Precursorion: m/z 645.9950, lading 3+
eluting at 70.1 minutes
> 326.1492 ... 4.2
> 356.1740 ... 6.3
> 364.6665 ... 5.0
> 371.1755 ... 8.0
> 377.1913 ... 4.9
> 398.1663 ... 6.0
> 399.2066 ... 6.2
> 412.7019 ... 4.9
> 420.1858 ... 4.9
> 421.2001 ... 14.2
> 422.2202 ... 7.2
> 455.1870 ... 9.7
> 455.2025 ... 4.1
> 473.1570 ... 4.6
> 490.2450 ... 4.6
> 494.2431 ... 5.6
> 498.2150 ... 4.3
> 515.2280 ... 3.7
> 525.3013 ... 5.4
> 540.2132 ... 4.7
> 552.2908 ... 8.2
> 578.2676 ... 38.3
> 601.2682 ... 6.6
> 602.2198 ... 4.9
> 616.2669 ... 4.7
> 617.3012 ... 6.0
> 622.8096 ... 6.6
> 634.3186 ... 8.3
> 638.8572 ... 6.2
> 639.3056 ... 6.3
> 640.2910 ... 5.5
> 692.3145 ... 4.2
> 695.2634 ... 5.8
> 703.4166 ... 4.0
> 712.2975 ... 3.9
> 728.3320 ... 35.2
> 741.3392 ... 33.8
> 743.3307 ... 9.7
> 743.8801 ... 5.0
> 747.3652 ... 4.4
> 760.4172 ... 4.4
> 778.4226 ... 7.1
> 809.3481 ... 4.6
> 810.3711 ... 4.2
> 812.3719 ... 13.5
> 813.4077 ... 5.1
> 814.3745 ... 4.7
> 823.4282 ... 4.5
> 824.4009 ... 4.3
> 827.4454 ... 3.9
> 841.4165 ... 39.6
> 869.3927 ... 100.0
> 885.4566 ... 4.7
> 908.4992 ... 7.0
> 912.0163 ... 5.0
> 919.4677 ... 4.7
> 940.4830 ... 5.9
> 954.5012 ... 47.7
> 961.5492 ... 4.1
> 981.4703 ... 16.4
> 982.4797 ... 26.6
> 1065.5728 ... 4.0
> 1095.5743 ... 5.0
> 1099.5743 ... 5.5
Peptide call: QGQTGQQLLLGAYSAMNR
Probability correct: 90%
Mods: none
Theoretical neutral mass: 1934.9632 Da
Mass error: -0.0 ppm
Explained intensity: 54%
Bond coverage: 7 of 17
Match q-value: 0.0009
Stretches of unproven order: Q1-Q7, S14-R18
Ion assignments:
y(6)++ 371.1755
b(4)-NH3 398.1663
b(5)-NH3 455.1870
y(5) 578.2676
b(7) 728.3320
y(6) 741.3392
y(7) 812.3719
b(8) 841.4165
y(8) 869.3927
b(9) 954.5012
y(9) 982.4797

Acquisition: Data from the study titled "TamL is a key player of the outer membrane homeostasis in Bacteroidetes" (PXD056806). Organism of origin: Flavobacterium johnsoniae. Proteins were subjected to digestion with trypsin. Data were collected on timsTOF Pro.